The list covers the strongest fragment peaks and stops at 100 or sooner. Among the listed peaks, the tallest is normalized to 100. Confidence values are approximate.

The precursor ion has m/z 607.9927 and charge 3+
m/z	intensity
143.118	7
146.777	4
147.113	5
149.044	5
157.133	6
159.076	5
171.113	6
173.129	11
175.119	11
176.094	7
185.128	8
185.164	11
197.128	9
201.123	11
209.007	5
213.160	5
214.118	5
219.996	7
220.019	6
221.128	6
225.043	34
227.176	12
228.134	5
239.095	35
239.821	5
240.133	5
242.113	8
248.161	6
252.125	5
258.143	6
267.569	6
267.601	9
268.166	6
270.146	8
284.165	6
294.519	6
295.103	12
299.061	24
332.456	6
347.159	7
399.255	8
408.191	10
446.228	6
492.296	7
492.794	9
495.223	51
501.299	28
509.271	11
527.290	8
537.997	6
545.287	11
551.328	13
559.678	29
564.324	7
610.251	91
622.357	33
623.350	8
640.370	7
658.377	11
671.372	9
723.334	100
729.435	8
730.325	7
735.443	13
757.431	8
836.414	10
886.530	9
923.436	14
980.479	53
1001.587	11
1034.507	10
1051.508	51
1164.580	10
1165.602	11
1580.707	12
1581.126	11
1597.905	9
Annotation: 147.113 -> y1 | 157.133 -> internal IA-CO | 159.076 -> b2 | 173.129 -> internal SL-CO | 185.128 -> internal IA | 185.164 -> internal VI-CO | 201.123 -> internal SL | 213.160 -> internal VI | 227.176 -> internal II | 240.133 -> internal GSL-H2O | 242.113 -> b3-H2O | 248.161 -> y2 | 258.143 -> internal GSL | 347.159 -> b4 | 408.191 -> y3 | 446.228 -> b5 | 495.223 -> y4 | 527.290 -> b6-H2O | 545.287 -> b6 | 610.251 -> y5 | 640.370 -> b7-H2O | 658.377 -> b7 | 723.334 -> y6 | 836.414 -> y7 | 923.436 -> y8 | 980.479 -> y9 | 1051.508 -> y10 | 1164.580 -> y11
Candidates:
* GTTSVVIIAGSLLDSC(+57.02)TK (0.99)
Chemical formula: C77H136N20O28S
Monoisotopic mass: 1820.9554 Da
Precursor mass error: +0.5 ppm
Intensity explained: 51%
Cleavages seen: 15 of 17
From protein: T-complex protein 1 subunit delta (CCT4, P50991)
Protein's organism: Homo sapiens
Observed mass: 1820.956 Da
Residues the ladder does not order: G1-T2, T3-S4

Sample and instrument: The biological source of the sample is Homo sapiens. The study asks how much of the proteome change seen in cell-cycle-arrested human NB4 myeloid leukemia cells reflects arrest-specific stress rather than normal cell cycle regulation. Cells were arrested in G0/G1 by serum starvation, in S phase by hydroxyurea or in G2 by the CDK1 inhibitor RO-3306, in triplicate. Label-free proteomes were compared with each other and with an earlier elutriation dataset. Sample conditions: strain: NB4; material: cells; medium: RPMI-1640; method: label-free nanoLC-MS/MS, Q Exactive, Top10 HCD. Which fragmentation method? HCD.